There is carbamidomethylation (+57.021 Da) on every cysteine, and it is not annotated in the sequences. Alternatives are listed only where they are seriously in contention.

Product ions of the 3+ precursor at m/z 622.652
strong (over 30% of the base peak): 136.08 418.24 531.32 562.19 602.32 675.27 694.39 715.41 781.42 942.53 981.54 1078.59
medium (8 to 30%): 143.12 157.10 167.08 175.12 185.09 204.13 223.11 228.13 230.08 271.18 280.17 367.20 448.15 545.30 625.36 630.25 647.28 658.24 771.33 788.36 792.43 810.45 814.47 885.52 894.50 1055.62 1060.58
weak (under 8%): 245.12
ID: DNW[Dioxidation]NILPSLSYIGVSR
Probability correct: 0.90
Close rivals: none in contention
Mods: dioxidation on W3 | Molecular formula: C83H128N22O27 | Calculated mass: 1864.9319 Da | Share of listed intensity explained: 68% | Bonds covered: 12 of 15 | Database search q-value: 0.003 | Order not fixed by the main ion series: D1-N2, G13-S15
Peak labels: 136.08: Imm-Y | 157.10: int GV | 167.08: int PS-H2O | 175.12: y1 | 185.09: int PS | 228.13: int NI | 230.08: b2 | 245.12: y2-NH3 | 418.24: y4 | 448.15: b3 | 531.32: y5 | 562.19: b4 | 647.28: a5 | 658.24: b5-NH3 | 675.27: b5 | 694.39: y6 | 771.33: b6-NH3 | 781.42: y7 | 788.36: b6 | 894.50: y8 | 981.54: y9 | 1060.58: y10-H2O | 1078.59: y10

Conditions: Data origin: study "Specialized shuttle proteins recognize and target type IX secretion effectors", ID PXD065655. The sample is from Flavobacterium johnsoniae. Experimental condition: strain: CJ1827 (streptomycin-resistant derivative of ATCC 17061); material: cell lysate; medium: Casitone Yeast Extract (CYE); extract: anti-GFP co-immunoprecipitation after DSSO cross-linking. The peptides come from proteins digested with trypsin. Measurements were performed with Q Exactive Plus as the instrument. Where isotope peaks gave a fragment's charge, it was converted to its singly charged m/z.